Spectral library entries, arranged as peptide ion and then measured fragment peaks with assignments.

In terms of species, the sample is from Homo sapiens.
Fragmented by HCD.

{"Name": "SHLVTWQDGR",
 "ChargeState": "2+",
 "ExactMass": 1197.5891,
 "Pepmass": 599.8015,
 "mass_to_charge": [84.045, 84.081, 86.097, 101.071, 110.071, 120.081, 129.102, 133.043, 136.076, 143.118, 147.113, 152.082, 158.093, 166.061, 167.093, 175.119, 179.092, 183.150, 185.092, 187.144, 191.118, 195.088, 197.103, 207.087, 208.071, 211.144, 215.138, 219.112, 223.155, 225.098, 232.140, 233.164, 244.165, 251.150, 290.134, 310.212, 320.171, 338.181, 347.168, 378.212, 379.698, 409.257, 437.252, 445.710, 475.228, 520.286, 538.298, 546.736, 556.286, 573.275, 591.305, 661.302, 722.348, 758.390, 762.352, 827.448, 843.417, 861.420, 869.413, 956.491, 974.505, 982.489, 983.502, 990.463],
 "RelativeIntensity": [1, 4, 14, 5, 9, 9, 9, 1, 4, 7, 4, 2, 1, 4, 3, 5, 1, 1, 1, 12, 5, 4, 10, 2, 13, 7, 7, 1, 3, 100, 23, 1, 6, 4, 7, 4, 5, 52, 4, 1, 2, 1, 9, 3, 3, 2, 1, 8, 6, 4, 1, 11, 4, 5, 38, 1, 1, 44, 2, 4, 49, 2, 2, 1],
 "ann": ["Q-NH3 immonium", "", "L/I immonium", "Q immonium", "H immonium", "", "", "", "", "", "", "", "y1-NH3", "", "", "y1", "", "", "", "", "", "", "a2", "b2-H2O", "", "", "", "", "HL-CO internal", "b2", "y2", "", "", "HL internal", "", "", "b3-H2O", "b3", "y3", "", "", "a4", "b4", "", "y4", "b5-H2O", "b5", "", "y9^2", "", "", "y5", "", "", "y6", "", "y7-H2O", "y7", "", "y8-H2O", "y8", "", "", ""]}
How sure: confident, 99%

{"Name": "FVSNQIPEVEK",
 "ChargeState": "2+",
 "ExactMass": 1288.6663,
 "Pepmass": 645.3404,
 "mass_to_charge": [110.072, 120.081, 129.103, 130.087, 134.994, 136.076, 147.113, 175.120, 186.124, 197.129, 201.124, 202.082, 215.140, 219.150, 227.103, 243.108, 243.133, 244.165, 247.145, 255.019, 255.146, 258.146, 261.156, 276.156, 284.009, 301.130, 326.172, 330.142, 334.177, 334.730, 375.224, 396.188, 402.248, 443.224, 448.218, 453.977, 455.215, 469.314, 478.978, 479.308, 496.994, 497.811, 531.218, 576.274, 601.321, 616.321, 627.331, 628.321, 636.826, 663.294, 698.417, 705.344, 714.405, 762.364, 768.401, 797.490, 801.420, 842.464, 946.494, 956.502, 1008.510, 1026.516, 1027.495, 1043.540],
 "RelativeIntensity": [8, 49, 13, 3, 3, 3, 8, 14, 3, 7, 4, 5, 11, 79, 4, 3, 3, 4, 25, 3, 4, 3, 3, 9, 3, 12, 11, 12, 4, 3, 9, 3, 4, 4, 7, 3, 9, 3, 8, 4, 4, 3, 7, 3, 100, 3, 4, 10, 4, 3, 4, 3, 26, 9, 3, 4, 3, 7, 8, 7, 3, 4, 3, 54],
 "ann": ["", "F immonium", "y1-H2O", "y1-NH3", "", "", "y1", "", "", "", "", "SN internal", "", "a2", "PE internal", "NQ internal", "", "", "b2", "", "", "y2-H2O", "", "y2", "", "", "PEV internal", "SNQ internal", "b3", "", "y3", "", "", "SNQI internal", "b4", "", "PEVE internal", "", "", "", "", "", "", "b5", "y5", "", "", "", "prec-NH3^2", "", "", "", "y6", "", "b7-H2O", "", "", "y7", "", "y8", "", "y9-NH3", "", "y9"]}
How sure: confident, 99%

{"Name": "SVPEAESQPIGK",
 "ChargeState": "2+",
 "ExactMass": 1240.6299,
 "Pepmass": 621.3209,
 "mass_to_charge": [159.113, 187.108, 199.107, 204.134, 227.102, 298.140, 366.976, 414.270, 427.181, 519.262, 528.271, 629.359, 642.268, 758.402, 829.440, 852.409, 958.483, 1055.536],
 "RelativeIntensity": [6, 3, 1, 3, 4, 2, 1, 3, 1, 1, 100, 2, 1, 2, 7, 1, 2, 9],
 "ann": ["a2", "b2", "PE-CO internal", "y2", "PE internal", "PEA internal", "", "y4", "PEAE internal", "y10-H2O^2", "y10^2", "y6", "PEAESQ internal", "y7", "y8", "", "y9", "y10"]}
How sure: confident, 99%

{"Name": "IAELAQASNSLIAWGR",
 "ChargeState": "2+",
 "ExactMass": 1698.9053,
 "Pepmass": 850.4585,
 "mass_to_charge": [157.134, 158.093, 171.149, 175.119, 185.129, 187.108, 199.144, 199.180, 200.102, 201.087, 201.124, 213.160, 227.176, 232.141, 243.134, 254.150, 267.206, 272.160, 282.181, 300.192, 312.229, 313.189, 314.171, 345.225, 358.162, 369.178, 383.193, 385.207, 401.203, 418.219, 425.311, 444.294, 471.246, 482.261, 489.258, 496.279, 498.291, 500.270, 514.288, 567.320, 572.358, 584.306, 602.341, 613.356, 659.385, 684.392, 715.420, 730.422, 802.454, 843.513, 916.504, 958.532, 1003.533, 1074.572, 1087.575, 1185.617, 1200.663, 1202.635, 1273.665, 1313.734, 1314.757, 1386.740, 1511.877, 1512.901],
 "RelativeIntensity": [8, 8, 56, 25, 25, 9, 100, 23, 8, 22, 9, 12, 20, 64, 18, 9, 11, 8, 21, 10, 67, 8, 55, 36, 12, 9, 22, 22, 17, 41, 10, 19, 13, 16, 93, 23, 9, 9, 8, 18, 15, 9, 41, 9, 56, 8, 12, 64, 22, 32, 23, 43, 66, 65, 66, 11, 26, 56, 47, 20, 12, 11, 13, 15],
 "ann": ["a2", "y1-NH3", "", "y1", "b2", "", "", "", "", "", "", "", "", "y2", "", "", "", "", "", "", "", "LAQ internal", "b3", "", "", "", "", "AELA internal", "", "y3", "", "", "y4-H2O", "", "y4", "", "b5", "", "", "", "", "", "y5", "", "", "", "y6", "", "y7", "", "y8", "", "y9", "y10", "", "", "", "y11", "y12", "", "", "y13", "", ""]}
How sure: confident, 99%

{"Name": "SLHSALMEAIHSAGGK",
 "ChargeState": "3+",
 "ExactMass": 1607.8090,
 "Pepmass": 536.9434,
 "mass_to_charge": [110.072, 129.102, 143.117, 147.112, 173.128, 201.122, 207.113, 225.097, 239.095, 261.156, 272.160, 278.646, 281.049, 299.061, 301.058, 320.170, 332.192, 335.186, 338.181, 359.027, 370.706, 415.036, 419.224, 425.214, 435.220, 435.714, 452.881, 464.233, 464.568, 470.237, 470.730, 496.251, 500.748, 503.103, 507.933, 519.260, 519.595, 520.138, 525.269, 530.939, 556.283, 592.807, 595.801, 609.334, 636.323, 639.820, 651.365, 669.374, 670.369, 671.293, 686.380, 695.844, 703.347, 704.853, 720.832, 731.857, 740.399, 740.860, 741.389, 853.424, 869.435, 940.453, 1000.490, 1053.539],
 "RelativeIntensity": [17, 6, 4, 2, 16, 7, 2, 4, 2, 2, 2, 18, 3, 26, 2, 6, 3, 6, 18, 3, 8, 6, 19, 3, 4, 2, 14, 12, 13, 100, 3, 6, 6, 7, 5, 5, 5, 2, 3, 21, 28, 6, 4, 8, 36, 2, 3, 8, 2, 7, 8, 3, 3, 26, 8, 4, 11, 3, 5, 4, 14, 13, 4, 4],
 "ann": ["H immonium", "y1-H2O", "", "y1", "a2", "b2", "", "HS internal", "", "y3", "SAL internal", "y6^2", "", "", "", "b3-H2O", "y4", "y7^2", "b3", "", "y8^2", "", "y5", "b4", "", "", "", "", "", "y14^3", "b9^2", "b5", "y10^2", "", "y15^3", "", "", "", "", "prec-H2O^3", "y6", "y12^2", "b11^2", "b6", "y13^2", "", "", "", "", "", "", "y14-H2O^2", "b14^2", "y14^2", "", "b15^2", "y8", "", "", "", "", "b9", "y10", "b10"]}
How sure: confident, 99%

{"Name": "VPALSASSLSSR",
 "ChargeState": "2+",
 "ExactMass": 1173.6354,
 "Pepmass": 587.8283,
 "mass_to_charge": [110.072, 114.056, 120.082, 129.067, 129.103, 130.087, 136.077, 141.103, 147.114, 157.062, 157.135, 158.094, 169.098, 169.134, 175.120, 183.078, 185.093, 185.167, 197.130, 201.089, 201.125, 207.114, 208.110, 213.162, 215.141, 224.105, 236.106, 242.116, 243.136, 252.101, 256.131, 268.167, 270.111, 282.183, 284.012, 307.143, 310.179, 320.143, 337.192, 349.187, 351.206, 353.259, 369.217, 381.254, 383.196, 407.174, 425.187, 444.721, 456.214, 506.244, 549.302, 621.271, 636.337, 687.372, 707.374, 720.339, 776.401, 791.378, 794.407, 888.430, 907.492, 975.469, 978.529, 1075.577],
 "RelativeIntensity": [5, 8, 7, 12, 16, 7, 12, 39, 9, 7, 4, 4, 82, 17, 20, 38, 5, 9, 24, 11, 12, 3, 8, 3, 20, 4, 4, 20, 12, 10, 8, 28, 37, 25, 8, 9, 14, 4, 4, 7, 4, 10, 4, 4, 12, 26, 3, 7, 4, 87, 11, 76, 29, 3, 38, 72, 4, 44, 81, 100, 40, 4, 33, 8],
 "ann": ["", "", "", "", "", "", "", "", "", "", "", "y1-NH3", "", "a2", "y1", "", "", "", "b2", "", "", "", "", "", "", "", "", "", "", "", "", "b3", "", "PAL internal", "", "", "", "", "", "y3", "", "a4", "PALS internal", "b4", "", "", "", "", "", "", "y5", "", "y6", "", "y7", "", "y8-H2O", "", "y8", "", "y9", "", "y10", "y11"]}
How sure: confident, 99%